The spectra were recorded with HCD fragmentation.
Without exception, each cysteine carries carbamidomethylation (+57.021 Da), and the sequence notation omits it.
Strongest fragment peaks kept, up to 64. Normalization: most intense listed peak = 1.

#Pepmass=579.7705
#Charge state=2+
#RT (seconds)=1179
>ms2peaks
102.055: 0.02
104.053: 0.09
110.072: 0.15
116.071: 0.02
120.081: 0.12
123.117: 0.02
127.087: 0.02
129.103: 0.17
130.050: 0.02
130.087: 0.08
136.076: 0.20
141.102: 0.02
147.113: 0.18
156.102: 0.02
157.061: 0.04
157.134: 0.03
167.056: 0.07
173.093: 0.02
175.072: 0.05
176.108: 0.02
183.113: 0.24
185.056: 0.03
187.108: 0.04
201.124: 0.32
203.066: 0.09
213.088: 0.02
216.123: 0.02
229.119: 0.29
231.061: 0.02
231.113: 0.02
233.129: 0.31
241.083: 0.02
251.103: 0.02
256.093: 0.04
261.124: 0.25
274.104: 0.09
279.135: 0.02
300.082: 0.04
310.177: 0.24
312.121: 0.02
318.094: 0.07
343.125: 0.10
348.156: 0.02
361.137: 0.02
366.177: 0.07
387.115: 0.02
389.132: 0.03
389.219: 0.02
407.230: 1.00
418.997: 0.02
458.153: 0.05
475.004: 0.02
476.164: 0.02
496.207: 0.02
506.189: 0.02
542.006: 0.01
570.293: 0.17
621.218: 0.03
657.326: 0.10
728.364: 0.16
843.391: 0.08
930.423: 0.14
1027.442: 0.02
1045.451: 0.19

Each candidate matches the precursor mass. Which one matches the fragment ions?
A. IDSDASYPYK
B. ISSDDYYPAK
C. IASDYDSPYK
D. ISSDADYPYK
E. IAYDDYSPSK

Chosen: A (IDSDASYPYK).

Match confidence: secure, 99%
What each peak is: y1-H2O (129.103), y1-NH3 (130.087), Y immonium (136.076), y1 (147.113), internal DS-CO (175.072), internal DS-H2O (185.056), a2 (201.124), internal DS (203.066), b2 (229.119), internal YP-CO (233.129), internal SY (251.103), internal SDA-H2O (256.093), internal YP (261.124), internal SDA (274.104), internal DSD-H2O (300.082), y2 (310.177), internal DSD (318.094), internal SYP (348.156), internal SDAS (361.137), internal DSDA (389.132), y3-H2O (389.219), y3 (407.230), y4 (570.293), y5 (657.326), y6 (728.364), y7 (843.391), y8 (930.423), y9-H2O (1027.442), y9 (1045.451)